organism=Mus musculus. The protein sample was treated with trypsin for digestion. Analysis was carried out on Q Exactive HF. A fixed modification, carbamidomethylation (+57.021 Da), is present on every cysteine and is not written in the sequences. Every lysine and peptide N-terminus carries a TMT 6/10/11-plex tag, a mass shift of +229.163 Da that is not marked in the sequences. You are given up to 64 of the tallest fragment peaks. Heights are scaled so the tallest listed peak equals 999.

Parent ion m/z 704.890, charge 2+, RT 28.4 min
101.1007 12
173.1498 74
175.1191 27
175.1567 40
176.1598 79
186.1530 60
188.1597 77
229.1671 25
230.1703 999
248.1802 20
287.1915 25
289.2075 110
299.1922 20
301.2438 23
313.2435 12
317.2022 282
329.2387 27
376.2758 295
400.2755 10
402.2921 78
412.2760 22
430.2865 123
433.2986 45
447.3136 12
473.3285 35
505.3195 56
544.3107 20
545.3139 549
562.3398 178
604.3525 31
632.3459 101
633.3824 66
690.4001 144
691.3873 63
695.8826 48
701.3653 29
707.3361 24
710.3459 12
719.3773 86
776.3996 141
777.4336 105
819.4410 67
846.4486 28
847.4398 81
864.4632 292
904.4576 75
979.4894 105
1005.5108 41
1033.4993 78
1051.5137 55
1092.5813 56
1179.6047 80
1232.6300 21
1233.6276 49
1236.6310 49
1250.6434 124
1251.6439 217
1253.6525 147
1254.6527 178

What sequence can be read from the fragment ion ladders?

Taking the precursor at m/z 704.890 with its charge of 2+, we get a neutral mass of 1407.765 Da.

y series, read from the C-terminus, starting from water plus a proton (19.018):
y1 376.2758: +357.2580 = K(+229.16)
y2 505.3195: +129.0437 = E
y3 562.3398: +57.0203 = G
y4 633.3824: +71.0426 = A
y5 690.4001: +57.0177 = G
y6 777.4336: +87.0335 = S
y7 864.4632: +87.0296 = S
y8 979.4894: +115.0262 = D
y9 1092.5813: +113.0919 = L/I
Remaining mass between the last y ion and MH+: 316.19 = S with the terminal +229.16

In the b series, reading runs from the N-terminus and begins at a proton (1.007):
b1 317.2022: +316.1949 = S with the terminal +229.16
b2 430.2865: +113.0843 = L/I
b3 545.3139: +115.0274 = D
b4 632.3459: +87.0320 = S
b5 719.3773: +87.0314 = S
b6 776.3996: +57.0223 = G
b7 847.4398: +71.0402 = A
b8 904.4576: +57.0178 = G
b9 1033.4993: +129.0417 = E
From the last b ion up to MH+ less water: 357.26 = K(+229.16)

Peptide matched to the spectrum: SLDSSGAGEK, computed mass 1407.761 Da. The ladders do not distinguish L from I.

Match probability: 99%
Fragment annotation:
376.2758: y1
505.3195: y2
562.3398: y3
633.3824: y4
690.4001: y5
777.4336: y6
864.4632: y7
979.4894: y8
1092.5813: y9
317.2022: b1
430.2865: b2
545.3139: b3
632.3459: b4
719.3773: b5
776.3996: b6
847.4398: b7
904.4576: b8
1033.4993: b9
846.4486: y7-H2O
412.2760: b2-H2O
701.3653: b5-H2O
289.2075: a1
402.2921: a2
604.3525: a4
691.3873: a5
819.4410: a7
1005.5108: a9
695.8826: p-H2O++
230.1703: cleaved tag